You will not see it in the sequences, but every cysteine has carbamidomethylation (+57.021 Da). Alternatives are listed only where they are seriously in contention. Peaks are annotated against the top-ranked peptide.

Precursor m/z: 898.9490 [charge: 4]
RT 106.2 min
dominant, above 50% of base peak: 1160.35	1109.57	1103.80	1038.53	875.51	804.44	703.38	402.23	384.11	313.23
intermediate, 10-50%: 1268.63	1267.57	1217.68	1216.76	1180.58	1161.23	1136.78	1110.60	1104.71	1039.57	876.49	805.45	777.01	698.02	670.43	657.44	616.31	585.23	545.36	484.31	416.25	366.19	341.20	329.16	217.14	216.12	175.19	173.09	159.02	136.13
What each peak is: 175.19 = y1 +R | 484.31 = y4 +PLV | 670.43 = y5 +W | 1103.80 = y18^2 | 1160.35 = y19^2 +I | 1216.76 = y20^2 +I | 217.14 = b2 +ES | 585.23 = b6-H2O | 159.02 = imm W
Hits:
* ESGLDTMVTNLIIAESQHEAIEEQHFWPLVR: 60%
Precursor neutral mass: 3591.767 Da

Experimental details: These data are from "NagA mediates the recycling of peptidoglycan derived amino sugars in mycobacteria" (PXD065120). The sample was obtained from Mycolicibacterium smegmatis. Sample details: material: whole cells; medium: Middlebrook 7H9; time: mid-exponential phase (OD600 0.8); genotype: nagA deletion mutant. For digestion, trypsin was used. These spectra were measured on Orbitrap Fusion. Fragment tolerance: 0.5 m/z.